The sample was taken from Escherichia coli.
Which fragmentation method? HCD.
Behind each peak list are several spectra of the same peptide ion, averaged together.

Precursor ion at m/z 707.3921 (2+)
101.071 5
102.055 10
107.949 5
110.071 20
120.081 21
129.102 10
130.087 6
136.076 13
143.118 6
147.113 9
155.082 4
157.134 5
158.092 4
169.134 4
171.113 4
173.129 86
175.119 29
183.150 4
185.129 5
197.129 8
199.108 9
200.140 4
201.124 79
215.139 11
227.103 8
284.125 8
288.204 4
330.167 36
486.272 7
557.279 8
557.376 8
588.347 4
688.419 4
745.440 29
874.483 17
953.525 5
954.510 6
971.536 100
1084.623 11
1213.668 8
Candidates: {"SLELPEGMGLIVR": 0.99}
Mods: none
Molecular formula: C62H108N16O19S
Theoretical neutral mass: 1412.7697 Da
Species: Escherichia coli
Interpreted peaks: 102.055: imm(E), 143.118: internal GL-CO, 158.092: y1-NH3, 171.113: internal GL, 173.129: a2, 175.119: y1, 199.108: internal PE-CO, 201.124: b2, 227.103: internal PE, 284.125: internal PEG, 330.167: b3, 486.272: y9^2, 557.376: y5, 688.419: y6, 745.440: y7, 874.483: y8, 953.525: y9-H2O, 954.510: y9-NH3, 971.536: y9, 1084.623: y10, 1213.668: y11